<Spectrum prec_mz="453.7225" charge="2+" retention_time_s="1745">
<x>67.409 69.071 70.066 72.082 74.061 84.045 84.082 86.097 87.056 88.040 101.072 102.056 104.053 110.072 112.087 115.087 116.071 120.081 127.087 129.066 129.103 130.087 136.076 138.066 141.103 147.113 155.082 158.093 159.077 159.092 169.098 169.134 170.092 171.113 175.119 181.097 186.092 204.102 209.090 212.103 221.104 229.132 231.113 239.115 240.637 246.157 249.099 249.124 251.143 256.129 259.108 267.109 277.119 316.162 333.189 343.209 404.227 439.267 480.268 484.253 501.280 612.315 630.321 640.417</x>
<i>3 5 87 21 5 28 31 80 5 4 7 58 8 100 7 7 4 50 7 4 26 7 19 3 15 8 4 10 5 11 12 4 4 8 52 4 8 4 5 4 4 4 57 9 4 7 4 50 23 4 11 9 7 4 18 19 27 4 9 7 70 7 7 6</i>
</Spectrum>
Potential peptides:
1) EFEPASAR - 99%
PTMs: none | Elemental formula: C39H59N11O14 | Intensity explained: 52% | Bond coverage: 6 of 7 | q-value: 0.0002 | Protein match: Ubiquitin carboxyl-terminal hydrolase 39 (USP39, Q53GS9) | Species: Homo sapiens | Observed mass: 905.430 Da
Peak identities: 175.119 y1 +R; 246.157 y2 +A; 333.189 y3 +S; 404.227 y4 +A; 501.280 y5 +P; 251.143 y5^2+; 630.321 y6 +E; 277.119 b2 +EF; 158.093 y1-NH3; 229.132 y2-NH3; 316.162 y3-NH3; 484.253 y5-NH3; 612.315 y6-H2O; 259.108 b2-H2O; 102.056 a1; 249.124 a2; 141.103 internal PA-CO; 159.077 internal AS; 169.098 internal PA; 256.129 internal PAS; 70.066 imm P; 84.045 imm E-H2O; 112.087 imm R-NH3; 120.081 imm F

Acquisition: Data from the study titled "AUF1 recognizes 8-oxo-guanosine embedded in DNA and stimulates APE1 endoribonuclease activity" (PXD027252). Source species: Homo sapiens. Sample details: treatment: bait: dsDNA with 8-oxo-riboG. Digestion: trypsin. MS2 spectra: HCD, acquired on Q Exactive.